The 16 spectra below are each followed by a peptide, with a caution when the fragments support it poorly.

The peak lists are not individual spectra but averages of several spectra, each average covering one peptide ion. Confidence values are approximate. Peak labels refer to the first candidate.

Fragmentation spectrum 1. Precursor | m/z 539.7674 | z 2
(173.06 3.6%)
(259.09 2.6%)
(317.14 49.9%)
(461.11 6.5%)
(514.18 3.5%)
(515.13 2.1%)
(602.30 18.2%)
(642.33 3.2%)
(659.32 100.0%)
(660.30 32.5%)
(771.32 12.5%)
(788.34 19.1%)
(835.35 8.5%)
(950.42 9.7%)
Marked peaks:
317.14: y3
602.30: y6
659.32: y7
950.42: y9
514.18: y5-NH3
642.33: y7-NH3
660.30: y7 M+1
Candidate sequences:
- QYQGAVDAAR | fairly confident
Bond coverage: 4 of 9

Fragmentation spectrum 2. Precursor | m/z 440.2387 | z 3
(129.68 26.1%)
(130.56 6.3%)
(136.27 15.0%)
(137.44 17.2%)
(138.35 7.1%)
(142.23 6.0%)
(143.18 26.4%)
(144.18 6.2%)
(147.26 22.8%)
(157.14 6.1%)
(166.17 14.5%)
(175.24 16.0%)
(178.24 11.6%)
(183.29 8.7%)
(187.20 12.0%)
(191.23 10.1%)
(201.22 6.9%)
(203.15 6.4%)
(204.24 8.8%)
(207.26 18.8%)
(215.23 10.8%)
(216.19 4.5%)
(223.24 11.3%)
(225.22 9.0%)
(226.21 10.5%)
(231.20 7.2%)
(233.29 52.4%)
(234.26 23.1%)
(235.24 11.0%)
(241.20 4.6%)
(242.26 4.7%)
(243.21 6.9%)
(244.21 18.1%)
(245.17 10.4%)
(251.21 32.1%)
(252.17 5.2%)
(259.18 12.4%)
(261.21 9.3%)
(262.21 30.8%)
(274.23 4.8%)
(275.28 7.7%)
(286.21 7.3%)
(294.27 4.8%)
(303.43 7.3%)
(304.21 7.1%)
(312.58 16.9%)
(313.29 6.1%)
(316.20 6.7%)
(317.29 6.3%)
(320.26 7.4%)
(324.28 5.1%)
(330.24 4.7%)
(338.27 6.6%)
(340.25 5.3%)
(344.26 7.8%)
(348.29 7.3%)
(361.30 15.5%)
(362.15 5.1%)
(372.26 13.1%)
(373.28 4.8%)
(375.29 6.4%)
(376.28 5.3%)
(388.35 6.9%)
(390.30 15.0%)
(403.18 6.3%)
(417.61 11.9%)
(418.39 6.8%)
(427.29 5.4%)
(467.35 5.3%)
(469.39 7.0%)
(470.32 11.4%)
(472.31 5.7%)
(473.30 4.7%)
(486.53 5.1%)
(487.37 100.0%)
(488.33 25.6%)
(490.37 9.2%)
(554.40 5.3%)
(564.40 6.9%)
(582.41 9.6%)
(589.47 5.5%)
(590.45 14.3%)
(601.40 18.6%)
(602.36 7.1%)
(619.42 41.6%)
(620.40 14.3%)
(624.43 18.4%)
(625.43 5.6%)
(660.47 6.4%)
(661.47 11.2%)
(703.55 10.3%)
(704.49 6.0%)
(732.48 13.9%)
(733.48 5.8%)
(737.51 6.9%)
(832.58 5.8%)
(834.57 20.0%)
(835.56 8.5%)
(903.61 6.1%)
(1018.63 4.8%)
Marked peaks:
175.24: y1
390.30: y3
487.37: y4
244.21: y4++
624.43: y5
737.51: y6
834.57: y7
251.21: b2
338.27: b3
582.41: b5
348.29: b6++
832.58: b7
286.21: y2-NH3
372.26: y3-H2O
469.39: y4-H2O
470.32: y4-NH3
233.29: b2-H2O
320.26: b3-H2O
467.35: b4-H2O
223.24: a2
488.33: y4 M+1
625.43: y5 M+1
835.56: y7 M+1
Candidate sequences:
- LHSFPLHPSQR | confident
Bond coverage: 8 of 10

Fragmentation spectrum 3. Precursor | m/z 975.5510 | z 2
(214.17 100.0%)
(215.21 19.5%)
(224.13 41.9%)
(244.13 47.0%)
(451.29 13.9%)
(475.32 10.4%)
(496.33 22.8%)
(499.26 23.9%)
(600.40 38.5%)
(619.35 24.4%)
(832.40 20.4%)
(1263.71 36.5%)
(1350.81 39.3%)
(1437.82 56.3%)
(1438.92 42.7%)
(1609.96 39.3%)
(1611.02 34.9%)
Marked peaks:
619.35: y5
1263.71: y11
1350.81: y12
1437.82: y13
1609.96: y15
600.40: b6
224.13: b2-H2O
496.33: b5-NH3
214.17: a2
1438.92: y13 M+1
1611.02: y15 M+1
Candidate sequences:
- QLVTASSGTPLFEIFLVK | fairly confident
Bond coverage: 5 of 17

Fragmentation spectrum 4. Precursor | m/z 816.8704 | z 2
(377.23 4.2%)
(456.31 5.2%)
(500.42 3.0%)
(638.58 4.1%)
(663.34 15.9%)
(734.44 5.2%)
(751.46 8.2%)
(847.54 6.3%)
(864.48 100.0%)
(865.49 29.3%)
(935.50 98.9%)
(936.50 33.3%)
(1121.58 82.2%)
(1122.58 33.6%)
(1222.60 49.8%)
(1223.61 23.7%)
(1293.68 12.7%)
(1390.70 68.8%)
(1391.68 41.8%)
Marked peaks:
864.48: y8
935.50: y9
1121.58: y10
1222.60: y11
1293.68: y12
1390.70: y13
847.54: y8-NH3
638.58: y12-H2O++
751.46: b7-H2O
936.50: y9 M+1
1122.58: y10 M+1
1223.61: y11 M+1
1391.68: y13 M+1
Candidate sequences:
- QNPATWAGGMGNSWR | fairly confident
Bond coverage: 6 of 14

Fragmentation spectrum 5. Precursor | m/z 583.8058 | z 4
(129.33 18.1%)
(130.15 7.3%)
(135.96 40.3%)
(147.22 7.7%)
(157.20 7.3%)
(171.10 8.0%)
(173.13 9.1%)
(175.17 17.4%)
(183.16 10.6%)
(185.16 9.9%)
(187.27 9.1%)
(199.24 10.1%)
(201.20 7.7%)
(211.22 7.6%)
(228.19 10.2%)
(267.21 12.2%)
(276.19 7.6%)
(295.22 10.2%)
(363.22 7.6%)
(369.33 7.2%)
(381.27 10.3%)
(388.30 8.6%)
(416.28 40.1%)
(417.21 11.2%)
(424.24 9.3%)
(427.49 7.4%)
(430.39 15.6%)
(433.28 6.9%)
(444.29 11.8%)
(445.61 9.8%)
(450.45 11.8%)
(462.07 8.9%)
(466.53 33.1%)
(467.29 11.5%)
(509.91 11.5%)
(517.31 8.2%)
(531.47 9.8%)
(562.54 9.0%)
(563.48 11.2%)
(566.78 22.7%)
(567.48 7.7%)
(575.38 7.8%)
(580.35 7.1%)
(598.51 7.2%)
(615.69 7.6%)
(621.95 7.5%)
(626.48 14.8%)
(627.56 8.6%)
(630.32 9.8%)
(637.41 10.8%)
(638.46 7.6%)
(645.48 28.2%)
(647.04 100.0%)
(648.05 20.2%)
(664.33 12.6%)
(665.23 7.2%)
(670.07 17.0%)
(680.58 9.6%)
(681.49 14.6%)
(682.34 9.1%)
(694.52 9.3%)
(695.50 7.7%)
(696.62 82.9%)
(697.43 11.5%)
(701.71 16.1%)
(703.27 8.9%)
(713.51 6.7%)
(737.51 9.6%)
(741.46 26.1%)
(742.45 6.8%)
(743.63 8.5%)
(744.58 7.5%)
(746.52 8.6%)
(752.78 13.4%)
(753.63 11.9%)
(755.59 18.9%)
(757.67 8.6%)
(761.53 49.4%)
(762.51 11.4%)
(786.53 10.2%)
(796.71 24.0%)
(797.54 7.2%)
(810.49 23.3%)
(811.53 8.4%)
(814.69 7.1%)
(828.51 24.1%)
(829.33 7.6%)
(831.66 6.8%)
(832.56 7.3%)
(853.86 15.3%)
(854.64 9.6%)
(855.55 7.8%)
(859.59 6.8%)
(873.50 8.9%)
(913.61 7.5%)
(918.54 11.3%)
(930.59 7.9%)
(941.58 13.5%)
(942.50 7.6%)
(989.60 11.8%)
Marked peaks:
175.17: y1
444.29: y4
509.91: y9++
647.04: y11++
696.62: y12++
796.71: y14++
228.19: b2
416.28: b4
626.48: b6
741.46: b7
828.51: b8
941.58: b9
157.20: y1-H2O
746.52: y6-NH3
859.59: y7-NH3
930.59: y8-NH3
211.22: b2-NH3
267.21: b3-H2O
810.49: b8-H2O
388.30: a4
913.61: a9
135.96: imm(Y)
417.21: b4 M+1
742.45: b7 M+1
811.53: b8-H2O M+1
829.33: b8 M+1
942.50: b9 M+1
Candidate sequences:
- RAGMPLDSLVC[+57.0215]NAAIYRPTAR | confident
Bond coverage: 10 of 20

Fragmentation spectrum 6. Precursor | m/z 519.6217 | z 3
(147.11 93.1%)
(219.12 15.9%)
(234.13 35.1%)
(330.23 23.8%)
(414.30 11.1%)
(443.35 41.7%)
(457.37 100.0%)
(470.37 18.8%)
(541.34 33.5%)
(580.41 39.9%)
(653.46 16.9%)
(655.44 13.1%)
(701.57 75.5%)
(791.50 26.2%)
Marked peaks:
147.11: y1
701.57: y7
457.37: y9++ or b8++
Candidate sequences:
- M[+15.9949]FVLHPDGASLLLK | tentative

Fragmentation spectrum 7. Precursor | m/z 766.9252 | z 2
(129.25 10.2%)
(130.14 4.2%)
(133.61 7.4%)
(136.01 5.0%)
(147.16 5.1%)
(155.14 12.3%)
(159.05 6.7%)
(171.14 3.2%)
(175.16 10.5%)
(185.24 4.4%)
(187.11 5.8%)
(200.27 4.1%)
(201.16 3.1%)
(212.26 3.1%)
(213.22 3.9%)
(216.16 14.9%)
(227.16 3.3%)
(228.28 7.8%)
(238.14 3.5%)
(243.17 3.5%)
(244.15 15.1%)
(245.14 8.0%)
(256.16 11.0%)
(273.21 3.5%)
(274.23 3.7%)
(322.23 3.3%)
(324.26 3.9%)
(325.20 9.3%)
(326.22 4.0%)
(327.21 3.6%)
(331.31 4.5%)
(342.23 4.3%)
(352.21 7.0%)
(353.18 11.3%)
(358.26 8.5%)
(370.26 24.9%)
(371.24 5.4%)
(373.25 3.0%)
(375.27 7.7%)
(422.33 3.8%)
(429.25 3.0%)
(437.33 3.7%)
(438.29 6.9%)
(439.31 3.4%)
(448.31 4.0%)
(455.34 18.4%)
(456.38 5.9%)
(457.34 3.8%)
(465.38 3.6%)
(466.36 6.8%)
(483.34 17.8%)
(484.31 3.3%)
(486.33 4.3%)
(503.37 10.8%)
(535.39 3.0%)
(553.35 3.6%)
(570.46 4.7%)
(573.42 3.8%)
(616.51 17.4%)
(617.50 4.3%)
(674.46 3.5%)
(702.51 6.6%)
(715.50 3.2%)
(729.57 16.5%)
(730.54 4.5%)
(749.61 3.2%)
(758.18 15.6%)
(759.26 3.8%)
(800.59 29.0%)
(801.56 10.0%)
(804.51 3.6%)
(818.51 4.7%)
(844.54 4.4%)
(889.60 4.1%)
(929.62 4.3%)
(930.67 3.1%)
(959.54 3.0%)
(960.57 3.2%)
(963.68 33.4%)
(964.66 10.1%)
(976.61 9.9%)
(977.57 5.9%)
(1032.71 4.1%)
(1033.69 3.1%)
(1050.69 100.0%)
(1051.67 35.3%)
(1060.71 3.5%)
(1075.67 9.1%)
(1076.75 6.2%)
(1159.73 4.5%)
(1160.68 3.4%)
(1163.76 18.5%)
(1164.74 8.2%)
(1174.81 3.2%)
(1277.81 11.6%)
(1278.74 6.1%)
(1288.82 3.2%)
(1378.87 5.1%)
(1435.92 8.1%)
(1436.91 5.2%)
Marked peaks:
175.16: y1
274.23: y2
375.27: y3
503.37: y4
616.51: y5
729.57: y6
800.59: y7
963.68: y8
1050.69: y9
1163.76: y10
1277.81: y11
1378.87: y12
1435.92: y13
155.14: b2
256.16: b3
370.26: b4
483.34: b5
570.46: b6
804.51: b8
358.26: y3-NH3
486.33: y4-NH3
1032.71: y9-H2O
238.14: b3-H2O
352.21: b4-H2O
353.18: b4-NH3
465.38: b5-H2O
466.36: b5-NH3
553.35: b6-NH3
715.50: b7-H2O
228.28: a3
342.23: a4
455.34: a5
889.60: a9
758.18: precursor-H2O++
371.24: b4 M+1
484.31: b5 M+1
617.50: y5 M+1
730.54: y6 M+1
801.56: y7 M+1
964.66: y8 M+1
1051.67: y9 M+1
1164.74: y10 M+1
1278.74: y11 M+1
1436.91: y13 M+1
Candidate sequences:
- PGTNISYAILQTVR | confident
Bond coverage: 13 of 13

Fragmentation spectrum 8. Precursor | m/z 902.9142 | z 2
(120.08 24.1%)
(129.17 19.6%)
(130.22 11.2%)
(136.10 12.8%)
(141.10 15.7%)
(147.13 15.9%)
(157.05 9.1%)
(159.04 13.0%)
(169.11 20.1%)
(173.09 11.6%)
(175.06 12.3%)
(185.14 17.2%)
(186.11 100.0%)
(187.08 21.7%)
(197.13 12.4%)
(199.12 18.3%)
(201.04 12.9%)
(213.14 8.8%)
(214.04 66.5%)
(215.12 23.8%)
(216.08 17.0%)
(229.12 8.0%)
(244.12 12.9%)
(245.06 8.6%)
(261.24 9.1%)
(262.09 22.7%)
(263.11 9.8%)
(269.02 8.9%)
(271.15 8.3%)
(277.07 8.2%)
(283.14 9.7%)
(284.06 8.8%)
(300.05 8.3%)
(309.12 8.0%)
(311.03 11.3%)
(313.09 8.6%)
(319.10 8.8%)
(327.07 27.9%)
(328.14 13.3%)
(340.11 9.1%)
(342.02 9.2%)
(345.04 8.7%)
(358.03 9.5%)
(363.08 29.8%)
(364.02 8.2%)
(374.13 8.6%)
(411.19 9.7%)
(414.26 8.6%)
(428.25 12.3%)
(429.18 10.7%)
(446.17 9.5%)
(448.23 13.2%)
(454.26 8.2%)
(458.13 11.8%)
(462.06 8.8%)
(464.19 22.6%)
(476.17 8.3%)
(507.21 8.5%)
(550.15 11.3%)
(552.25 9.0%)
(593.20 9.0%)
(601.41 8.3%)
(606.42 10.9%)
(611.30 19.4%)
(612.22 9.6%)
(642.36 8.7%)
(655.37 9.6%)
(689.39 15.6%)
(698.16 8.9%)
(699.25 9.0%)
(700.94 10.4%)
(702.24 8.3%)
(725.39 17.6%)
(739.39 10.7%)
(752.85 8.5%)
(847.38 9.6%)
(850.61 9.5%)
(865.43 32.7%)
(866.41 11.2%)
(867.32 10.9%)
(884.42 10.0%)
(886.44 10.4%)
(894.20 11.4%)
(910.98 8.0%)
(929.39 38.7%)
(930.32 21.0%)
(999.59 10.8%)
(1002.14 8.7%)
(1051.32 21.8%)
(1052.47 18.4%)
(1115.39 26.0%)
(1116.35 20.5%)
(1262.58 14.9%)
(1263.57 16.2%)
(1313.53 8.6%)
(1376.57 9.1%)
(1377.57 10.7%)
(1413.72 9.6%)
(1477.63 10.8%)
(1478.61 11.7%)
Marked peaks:
147.13: y1
262.09: y2
363.08: y3
464.19: y4
611.30: y5
725.39: y6
929.39: y8
1115.39: y9
1262.58: y10
1377.57: y11
689.39: y11++
1478.61: y12
214.04: b2
327.07: b3
428.25: b4
244.12: y2-H2O
446.17: y4-H2O
197.13: b2-NH3
309.12: b3-H2O
411.19: b4-NH3
186.11: a2
120.08: imm(F)
159.04: imm(W)
364.02: y3 M+1
612.22: y5 M+1
930.32: y8 M+1
1116.35: y9 M+1
Candidate sequences:
- NVLTN[+0.9840]FWGM[+15.9949]NFTTDK | leaning
- N[+0.9840]VLTNFWGM[+15.9949]NFTTDK | doubtful
- NVLTNFWGM[+15.9949]N[+0.9840]FTTDK | doubtful

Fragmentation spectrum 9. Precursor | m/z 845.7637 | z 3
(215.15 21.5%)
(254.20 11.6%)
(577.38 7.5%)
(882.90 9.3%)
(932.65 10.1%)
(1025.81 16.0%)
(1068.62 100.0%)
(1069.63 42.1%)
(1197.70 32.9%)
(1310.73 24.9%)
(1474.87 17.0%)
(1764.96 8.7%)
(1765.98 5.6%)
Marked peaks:
1068.62: y8
1197.70: y9
1310.73: y10
1764.96: y13
882.90: y13++
932.65: y14++
1025.81: y16++
215.15: b2
254.20: b3-H2O
1069.63: y8 M+1
1765.98: y13 M+1
Candidate sequences:
- LTGTIADVYQYLEPLYNDYRK | fairly confident
Bond coverage: 7 of 20

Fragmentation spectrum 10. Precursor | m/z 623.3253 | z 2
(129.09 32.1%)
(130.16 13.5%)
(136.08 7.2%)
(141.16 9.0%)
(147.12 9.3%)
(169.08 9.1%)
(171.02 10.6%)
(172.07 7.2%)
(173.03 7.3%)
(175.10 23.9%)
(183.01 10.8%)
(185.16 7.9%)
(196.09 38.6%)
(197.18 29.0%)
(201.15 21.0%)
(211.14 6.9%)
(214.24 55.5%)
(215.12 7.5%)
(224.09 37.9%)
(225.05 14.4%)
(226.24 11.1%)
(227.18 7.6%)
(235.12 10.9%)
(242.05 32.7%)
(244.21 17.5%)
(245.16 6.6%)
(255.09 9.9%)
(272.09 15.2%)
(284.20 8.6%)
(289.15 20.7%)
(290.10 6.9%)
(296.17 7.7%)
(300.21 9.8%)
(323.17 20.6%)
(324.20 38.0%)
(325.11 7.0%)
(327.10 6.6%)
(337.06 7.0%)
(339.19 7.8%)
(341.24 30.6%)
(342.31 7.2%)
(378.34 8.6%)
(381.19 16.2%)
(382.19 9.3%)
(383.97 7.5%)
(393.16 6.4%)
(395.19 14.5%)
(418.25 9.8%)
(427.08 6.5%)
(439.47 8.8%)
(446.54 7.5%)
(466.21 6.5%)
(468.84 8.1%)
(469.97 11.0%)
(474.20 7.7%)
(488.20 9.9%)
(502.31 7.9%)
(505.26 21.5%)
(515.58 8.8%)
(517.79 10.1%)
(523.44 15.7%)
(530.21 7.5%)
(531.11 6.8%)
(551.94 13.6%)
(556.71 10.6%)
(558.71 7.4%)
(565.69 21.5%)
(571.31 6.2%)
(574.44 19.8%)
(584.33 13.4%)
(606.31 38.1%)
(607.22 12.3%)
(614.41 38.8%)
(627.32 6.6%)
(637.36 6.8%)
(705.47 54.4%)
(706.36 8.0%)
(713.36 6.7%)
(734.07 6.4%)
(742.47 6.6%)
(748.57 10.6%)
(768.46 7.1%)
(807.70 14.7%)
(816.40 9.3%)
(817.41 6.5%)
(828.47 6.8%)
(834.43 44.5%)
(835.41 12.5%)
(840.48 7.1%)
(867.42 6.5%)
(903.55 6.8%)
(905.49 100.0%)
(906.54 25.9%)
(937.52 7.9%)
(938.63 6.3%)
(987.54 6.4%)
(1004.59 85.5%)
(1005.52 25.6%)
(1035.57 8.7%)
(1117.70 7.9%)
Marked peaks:
175.10: y1
289.15: y2
418.25: y3
505.26: y4
606.31: y5
705.47: y6
834.43: y7
905.49: y8
1004.59: y9
1117.70: y10
242.05: b2
341.24: b3
828.47: b8
488.20: y4-NH3
816.40: y7-H2O
987.54: y9-NH3
224.09: b2-H2O
323.17: b3-H2O
324.20: b3-NH3
395.19: b4-NH3
214.24: a2
614.41: precursor-H2O++
607.22: y5 M+1
706.36: y6 M+1
835.41: y7 M+1
906.54: y8 M+1
1005.52: y9 M+1
Candidate sequences:
- QLVAEVTSENR | confident
Bond coverage: 10 of 10

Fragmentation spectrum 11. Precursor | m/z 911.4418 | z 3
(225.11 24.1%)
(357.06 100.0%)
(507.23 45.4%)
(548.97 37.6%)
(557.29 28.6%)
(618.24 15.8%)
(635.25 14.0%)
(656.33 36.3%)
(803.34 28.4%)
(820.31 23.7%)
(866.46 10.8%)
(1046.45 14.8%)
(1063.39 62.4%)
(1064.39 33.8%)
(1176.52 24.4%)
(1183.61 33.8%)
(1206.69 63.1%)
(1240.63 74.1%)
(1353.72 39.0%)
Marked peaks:
507.23: y5
635.25: y6
820.31: y8
1063.39: y10
1176.52: y11
557.29: b5
656.33: b6
618.24: y6-NH3
803.34: y8-NH3
1046.45: y10-NH3
225.11: b2-NH3
866.46: b8-H2O
1064.39: y10 M+1
Candidate sequences:
- LQSDLVEVTEAIEELNEQGQDTSGK | fairly confident
Bond coverage: 7 of 24

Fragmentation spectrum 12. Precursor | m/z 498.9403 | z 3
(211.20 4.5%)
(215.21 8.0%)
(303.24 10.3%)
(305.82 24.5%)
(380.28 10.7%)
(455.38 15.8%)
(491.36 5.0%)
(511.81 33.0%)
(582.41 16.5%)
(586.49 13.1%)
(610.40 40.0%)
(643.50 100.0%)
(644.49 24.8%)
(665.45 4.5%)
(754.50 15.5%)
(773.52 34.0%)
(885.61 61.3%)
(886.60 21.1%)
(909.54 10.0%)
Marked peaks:
303.24: y2
586.49: y5
643.50: y6
885.61: y8
610.40: b5
305.82: b5++
909.54: b8
754.50: y7-H2O
582.41: a5
455.38: b8++ or y4-H2O
511.81: b9++ or y9++
644.49: y6 M+1
886.60: y8 M+1
Candidate sequences:
- PFVEHLEGIGLQR | fairly confident
Bond coverage: 4 of 12 | Source protein: Transcription termination factor MTERF4, chloroplastic (MTERF4, B6TGN4)

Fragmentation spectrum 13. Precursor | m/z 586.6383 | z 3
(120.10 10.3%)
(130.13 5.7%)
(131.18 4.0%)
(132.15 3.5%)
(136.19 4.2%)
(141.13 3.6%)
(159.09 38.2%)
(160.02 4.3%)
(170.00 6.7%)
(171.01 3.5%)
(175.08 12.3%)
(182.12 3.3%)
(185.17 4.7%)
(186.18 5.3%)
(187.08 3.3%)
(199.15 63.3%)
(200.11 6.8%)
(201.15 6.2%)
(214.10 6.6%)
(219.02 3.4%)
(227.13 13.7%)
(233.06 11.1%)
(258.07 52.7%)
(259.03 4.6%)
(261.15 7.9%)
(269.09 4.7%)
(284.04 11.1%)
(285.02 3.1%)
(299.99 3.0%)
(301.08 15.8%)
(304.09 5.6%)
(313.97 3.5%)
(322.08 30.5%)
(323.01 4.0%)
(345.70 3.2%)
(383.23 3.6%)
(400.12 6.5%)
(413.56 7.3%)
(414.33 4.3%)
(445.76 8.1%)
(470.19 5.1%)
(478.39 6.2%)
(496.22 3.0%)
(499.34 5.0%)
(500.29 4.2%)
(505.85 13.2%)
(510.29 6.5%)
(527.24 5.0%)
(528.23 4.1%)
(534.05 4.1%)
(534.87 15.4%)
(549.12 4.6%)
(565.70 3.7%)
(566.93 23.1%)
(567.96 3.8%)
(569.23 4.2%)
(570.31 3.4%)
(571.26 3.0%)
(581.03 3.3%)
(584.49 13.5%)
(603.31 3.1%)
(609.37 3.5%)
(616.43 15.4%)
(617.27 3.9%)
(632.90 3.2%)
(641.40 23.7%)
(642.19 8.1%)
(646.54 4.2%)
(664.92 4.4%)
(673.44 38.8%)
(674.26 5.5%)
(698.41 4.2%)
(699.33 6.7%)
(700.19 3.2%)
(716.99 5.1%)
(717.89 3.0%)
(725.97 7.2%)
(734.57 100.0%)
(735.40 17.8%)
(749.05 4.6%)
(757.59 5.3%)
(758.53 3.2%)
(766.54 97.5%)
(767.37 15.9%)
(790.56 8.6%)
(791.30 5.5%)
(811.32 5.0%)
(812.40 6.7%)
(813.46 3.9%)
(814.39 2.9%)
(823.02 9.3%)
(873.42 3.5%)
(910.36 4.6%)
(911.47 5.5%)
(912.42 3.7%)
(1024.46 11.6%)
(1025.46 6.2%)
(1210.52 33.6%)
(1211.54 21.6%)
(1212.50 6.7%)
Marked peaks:
175.08: y1
322.08: y2
534.05: y4
445.76: y7++
566.93: y9++
616.43: y10++
673.44: y11++
766.54: y12++
823.02: y13++
227.13: b2
527.24: b4
534.87: b9++
199.15: a2
159.09: imm(W)
Candidate sequences:
- LIWNVLEAERPDM[+15.9949]R | confident
Bond coverage: 10 of 13

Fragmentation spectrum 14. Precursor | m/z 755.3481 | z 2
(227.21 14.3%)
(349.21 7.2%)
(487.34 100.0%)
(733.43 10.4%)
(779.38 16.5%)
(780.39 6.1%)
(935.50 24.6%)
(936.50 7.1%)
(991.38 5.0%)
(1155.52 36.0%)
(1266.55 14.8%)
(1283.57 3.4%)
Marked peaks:
487.34: y4
733.43: y6
935.50: y8
1155.52: y10
1283.57: y11
227.21: b2
1266.55: y11-NH3
936.50: y8 M+1
Candidate sequences:
- LLQGYDSMDPDQK | fairly confident
Bond coverage: 5 of 12

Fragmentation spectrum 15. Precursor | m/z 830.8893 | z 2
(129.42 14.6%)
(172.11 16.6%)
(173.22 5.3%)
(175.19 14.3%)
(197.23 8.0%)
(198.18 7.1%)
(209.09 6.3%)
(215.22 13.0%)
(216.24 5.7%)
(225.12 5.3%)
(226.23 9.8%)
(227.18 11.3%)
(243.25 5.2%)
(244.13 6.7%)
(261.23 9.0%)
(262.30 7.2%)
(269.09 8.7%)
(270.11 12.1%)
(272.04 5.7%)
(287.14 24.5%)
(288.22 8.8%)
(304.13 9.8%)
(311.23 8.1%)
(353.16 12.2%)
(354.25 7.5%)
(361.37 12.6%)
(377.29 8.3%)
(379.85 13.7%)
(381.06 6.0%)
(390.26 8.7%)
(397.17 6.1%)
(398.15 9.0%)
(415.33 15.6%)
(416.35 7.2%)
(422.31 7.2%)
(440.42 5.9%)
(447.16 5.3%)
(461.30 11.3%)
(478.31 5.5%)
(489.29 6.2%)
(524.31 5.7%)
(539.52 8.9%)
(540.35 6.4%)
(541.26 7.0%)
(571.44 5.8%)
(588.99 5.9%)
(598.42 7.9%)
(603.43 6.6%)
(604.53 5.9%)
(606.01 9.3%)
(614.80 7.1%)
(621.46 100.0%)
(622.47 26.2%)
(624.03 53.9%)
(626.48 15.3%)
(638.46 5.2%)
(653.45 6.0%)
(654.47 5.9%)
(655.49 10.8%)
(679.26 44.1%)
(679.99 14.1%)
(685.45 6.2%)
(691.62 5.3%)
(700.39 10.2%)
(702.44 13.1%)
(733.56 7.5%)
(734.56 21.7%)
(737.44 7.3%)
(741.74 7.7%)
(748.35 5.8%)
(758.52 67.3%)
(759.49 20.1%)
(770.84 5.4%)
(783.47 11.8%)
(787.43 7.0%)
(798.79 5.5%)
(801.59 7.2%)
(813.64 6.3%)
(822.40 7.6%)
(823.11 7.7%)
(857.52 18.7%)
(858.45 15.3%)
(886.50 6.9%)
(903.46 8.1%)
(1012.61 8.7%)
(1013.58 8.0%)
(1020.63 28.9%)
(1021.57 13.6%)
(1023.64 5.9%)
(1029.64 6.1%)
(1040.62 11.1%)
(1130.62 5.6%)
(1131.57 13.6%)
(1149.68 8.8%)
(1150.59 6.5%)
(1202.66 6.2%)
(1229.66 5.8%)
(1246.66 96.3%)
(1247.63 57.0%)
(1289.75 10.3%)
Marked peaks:
175.19: y1
361.37: y3
524.31: y4
621.46: y5
758.52: y6
857.52: y7
1020.63: y8
1149.68: y9
1246.66: y10
624.03: y10++
172.11: b2
287.14: b3
415.33: b4
903.46: b8
1040.62: b9
603.43: y5-H2O
1229.66: y10-NH3
269.09: b3-H2O
270.11: b3-NH3
397.17: b4-H2O
398.15: b4-NH3
787.43: b7-NH3
886.50: b8-NH3
622.47: y5 M+1
759.49: y6 M+1
1021.57: y8 M+1
1150.59: y9 M+1
1247.63: y10 M+1
Candidate sequences:
- NGDQPEYVHPYSVR | confident
Bond coverage: 11 of 13

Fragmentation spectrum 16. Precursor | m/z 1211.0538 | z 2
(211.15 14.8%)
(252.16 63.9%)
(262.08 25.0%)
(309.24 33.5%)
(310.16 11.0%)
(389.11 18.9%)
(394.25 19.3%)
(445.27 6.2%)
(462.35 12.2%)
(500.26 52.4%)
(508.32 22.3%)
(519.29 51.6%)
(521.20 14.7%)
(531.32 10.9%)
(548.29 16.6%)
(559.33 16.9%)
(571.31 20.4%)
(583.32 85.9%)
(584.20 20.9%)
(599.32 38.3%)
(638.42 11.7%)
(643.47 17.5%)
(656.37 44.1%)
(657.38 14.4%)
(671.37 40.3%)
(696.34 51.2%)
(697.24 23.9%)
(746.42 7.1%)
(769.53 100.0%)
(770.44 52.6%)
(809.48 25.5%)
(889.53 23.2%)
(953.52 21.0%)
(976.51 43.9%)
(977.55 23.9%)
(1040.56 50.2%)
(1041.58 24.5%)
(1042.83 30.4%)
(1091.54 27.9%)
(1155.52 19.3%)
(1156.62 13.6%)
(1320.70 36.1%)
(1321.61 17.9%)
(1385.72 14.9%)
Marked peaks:
262.08: y2
583.32: y5
696.34: y6
809.48: y7
953.52: y9
1040.56: y10
1155.52: y11
1042.83: y20++
548.29: b5
769.53: b8-H3PO4
584.20: y5 M+1
697.24: y6 M+1
770.44: b8-H3PO4 M+1
1041.58: y10 M+1
1156.62: y11 M+1
Candidate sequences:
- LGS[+79.9663]PIGYVGLNDDSGSILSSM[+15.9949]SR | leaning
- LGSPIGYVGLNDDS[+79.9663]GSILSSM[+15.9949]SR | doubtful
- LGSPIGY[+79.9663]VGLNDDSGSILSSM[+15.9949]SR | doubtful

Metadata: The sample was obtained from Zea mays. For these spectra the fragmentation method was HCD. MS2 resolution: low (0.5 m/z tolerance).